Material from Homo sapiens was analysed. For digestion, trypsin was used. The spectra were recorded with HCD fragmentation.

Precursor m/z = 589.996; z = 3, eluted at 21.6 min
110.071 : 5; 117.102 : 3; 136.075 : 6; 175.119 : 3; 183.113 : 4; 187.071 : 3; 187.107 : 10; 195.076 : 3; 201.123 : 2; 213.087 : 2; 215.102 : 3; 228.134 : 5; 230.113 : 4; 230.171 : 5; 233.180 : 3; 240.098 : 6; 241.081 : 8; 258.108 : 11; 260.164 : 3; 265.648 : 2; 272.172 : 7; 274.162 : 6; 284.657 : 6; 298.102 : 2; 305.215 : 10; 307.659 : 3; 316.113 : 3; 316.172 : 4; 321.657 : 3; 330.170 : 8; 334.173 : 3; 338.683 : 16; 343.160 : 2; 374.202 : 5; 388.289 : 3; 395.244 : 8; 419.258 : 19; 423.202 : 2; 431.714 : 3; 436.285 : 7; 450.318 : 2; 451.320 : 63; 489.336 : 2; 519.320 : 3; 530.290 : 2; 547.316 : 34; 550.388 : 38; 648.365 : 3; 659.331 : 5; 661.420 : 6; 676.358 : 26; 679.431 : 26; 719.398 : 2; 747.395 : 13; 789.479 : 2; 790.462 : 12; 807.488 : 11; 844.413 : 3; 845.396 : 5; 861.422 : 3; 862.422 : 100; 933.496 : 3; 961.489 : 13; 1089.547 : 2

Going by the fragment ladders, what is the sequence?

Precursor m/z 589.996 at 3+ works out to 1766.966 Da neutral mass.

y series | from C-terminus | start H2O + H+ (19.018):
y1 451.320: +432.302 = K(+304.21)
y2 550.388: +99.068 = V
y3 679.431: +129.043 = E
y4 807.488: +128.057 = Q
Remainder from the last y ion to MH+: 960.49 = an open gap

Series: b; read from: N-terminus; start: a proton (1.007):
b1 419.258: +418.251 = N with the terminal +304.21
b2 547.316: +128.058 = Q
b3 676.358: +129.042 = E
b4 747.395: +71.037 = A
b5 862.422: +115.027 = D
b6 961.489: +99.067 = V
b7 1089.547: +128.058 = Q
How far from the last b ion to MH+ minus water? 660.42 = an open gap

Result: (tmtpro)-NQEADVQEVK(tmtpro), 1766.966 Da (calculated).

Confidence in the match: 99%
Interpreted peaks:
451.320  y1+
550.388  y2+
679.431  y3+
807.488  y4+
419.258  b1+
547.316  b2+
676.358  b3+
747.395  b4+
862.422  b5+
961.489  b6+
1089.547  b7+
661.420  y3-H2O+
789.479  y4-H2O+
790.462  y4-NH3+
395.244  y4-H2O++
530.290  b2-NH3+
659.331  b3-NH3+
844.413  b5-H2O+
845.396  b5-NH3+
519.320  a2+
648.365  a3+
719.398  a4+
933.496  a6+
187.071  AD internal
187.107  DV-CO internal
215.102  DV internal
228.134  VQ internal
230.113  QE-CO internal
240.098  QE-H2O internal
258.108  QE internal
298.102  EAD-H2O internal
316.113  EAD internal
343.160  DVQ internal
305.215  intact tag